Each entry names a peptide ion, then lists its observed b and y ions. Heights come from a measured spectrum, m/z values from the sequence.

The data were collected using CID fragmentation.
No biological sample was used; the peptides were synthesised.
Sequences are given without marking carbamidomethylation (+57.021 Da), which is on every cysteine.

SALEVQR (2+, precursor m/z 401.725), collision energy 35
	159.076 <30.00> "b2"
	175.119 <54.00> "y1"
	272.160 <32.01> "b3"
	303.178 <16.00> "y2"
	322.690 <100.00> "y5(2+)"
	358.208 <7.00> "y6(2+)"
	500.271 <12.00> "b5"
	531.289 <64.99> "y4"
	628.330 <7.00> "b6"
	644.373 <93.99> "y5"
	715.410 <2.00> "y6"

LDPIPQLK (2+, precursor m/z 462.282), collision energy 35
	229.118 <11.00> "b2"
	348.226 <100.00> "y6(2+)"
	439.255 <3.00> "b4"
	485.308 <5.00> "y4"
	695.445 <25.00> "y6"

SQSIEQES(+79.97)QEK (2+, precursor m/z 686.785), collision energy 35
	216.098 <30.00> "b2"
	276.155 <6.00> "y2"
	303.130 <15.00> "b3"
	404.214 <8.00> "y3"
	416.214 <6.00> "b4"
	479.182 <1.00> "y7(2+)"
	535.724 <1.00> "y8(2+)"
	545.257 <22.00> "b5"
	571.212 <39.99> "y4"
	579.240 <13.00> "y9(2+)"
	643.269 <13.00> "y10(2+)"
	673.315 <16.00> "b6"
	700.255 <7.00> "y5"
	802.358 <14.00> "b7"
	828.313 <10.00> "y6"
	957.356 <68.02> "y7"
	1070.440 <20.00> "y8"
	1097.415 <3.00> "b9"
	1157.472 <100.00> "y9"
	1226.457 <10.00> "b10"